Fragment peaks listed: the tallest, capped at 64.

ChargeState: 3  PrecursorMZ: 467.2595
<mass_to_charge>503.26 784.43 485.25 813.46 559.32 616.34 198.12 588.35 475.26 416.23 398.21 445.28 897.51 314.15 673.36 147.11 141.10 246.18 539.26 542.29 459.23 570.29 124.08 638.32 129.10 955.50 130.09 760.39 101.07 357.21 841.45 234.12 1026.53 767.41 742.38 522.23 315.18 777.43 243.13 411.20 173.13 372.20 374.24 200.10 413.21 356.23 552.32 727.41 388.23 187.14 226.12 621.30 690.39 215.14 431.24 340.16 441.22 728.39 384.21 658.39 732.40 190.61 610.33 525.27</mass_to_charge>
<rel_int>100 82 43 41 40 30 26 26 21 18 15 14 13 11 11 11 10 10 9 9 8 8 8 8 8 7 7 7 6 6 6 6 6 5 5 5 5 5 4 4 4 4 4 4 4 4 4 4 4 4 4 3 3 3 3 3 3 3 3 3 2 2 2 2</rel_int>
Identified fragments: nothing assigned
Shortlist: unidentified
Precursor neutral mass: 1398.757 Da

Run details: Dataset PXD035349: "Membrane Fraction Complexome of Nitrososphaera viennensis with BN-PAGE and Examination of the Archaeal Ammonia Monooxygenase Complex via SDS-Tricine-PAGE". Species of origin: Nitrososphaera viennensis EN76. The sample: strain: EN76; material: membrane fraction; medium: freshwater medium with ammonium chloride and pyruvate; setting: continuous bioreactor culture; extract: n-dodecyl-beta-D-maltoside solubilised membrane proteins, gel bands. Proteolytic enzyme: trypsin. The mass spectrometer was Q Exactive HF. Charge deconvolution was applied to those fragments whose charge was readable.